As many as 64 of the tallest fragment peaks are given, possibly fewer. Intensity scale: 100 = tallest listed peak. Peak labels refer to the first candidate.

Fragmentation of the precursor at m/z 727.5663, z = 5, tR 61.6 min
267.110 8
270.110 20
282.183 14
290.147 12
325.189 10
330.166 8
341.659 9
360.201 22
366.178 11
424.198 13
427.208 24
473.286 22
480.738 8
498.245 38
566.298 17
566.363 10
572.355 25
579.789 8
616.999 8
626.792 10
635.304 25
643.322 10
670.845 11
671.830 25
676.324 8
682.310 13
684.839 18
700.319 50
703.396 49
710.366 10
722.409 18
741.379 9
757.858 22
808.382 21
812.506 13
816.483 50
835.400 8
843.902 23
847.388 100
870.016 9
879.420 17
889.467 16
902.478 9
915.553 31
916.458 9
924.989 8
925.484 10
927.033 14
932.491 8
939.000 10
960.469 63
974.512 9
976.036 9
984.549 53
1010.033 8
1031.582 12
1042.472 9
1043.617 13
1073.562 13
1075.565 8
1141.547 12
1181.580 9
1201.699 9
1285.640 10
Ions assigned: 290.147 = y2 | 427.208 = y3 | 498.245 = y4 | 700.319 = y5 | 847.388 = y6 | 424.198 = y6++ | 960.469 = y7 | 480.738 = y7++ | 1073.562 = y8 | 1285.640 = y10 | 643.322 = y10++ | 671.830 = y11++ | 757.858 = y13++ | 808.382 = y14++ | 843.902 = y15++ | 879.420 = y16++ | 566.298 = b5 | 889.467 = b15++ | 939.000 = b16++ | 974.512 = b17++ | 1010.033 = b18++ | 682.310 = y5-H2O | 341.659 = y5-H2O++ | 282.183 = b3-H2O | 267.110 = internal EH | 270.110 = internal DGP | 325.189 = internal PQV | 330.166 = internal TVE | 366.178 = internal VEH
Best hit: VTVEHPDKLEEKFPQVAATGDGPDIIFW[Oxidation]AHDR 0.40

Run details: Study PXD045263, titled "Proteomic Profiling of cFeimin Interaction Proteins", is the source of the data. Taxonomy: Homo sapiens. Recorded for this sample: strain: HSkMC; material: skeletal muscle cells; genotype: overexpression of Flag-tagged cFeimin; treatment: adenoviral infection; bait Flag-cFeimin; time: 48 h differentiation; extract: anti-Flag (DYKDDDK) agarose pull-down; fraction: gel region 50-75 kDa. Protease for the digest: trypsin. Mass spectrometer Orbitrap Fusion, fragmentation HCD.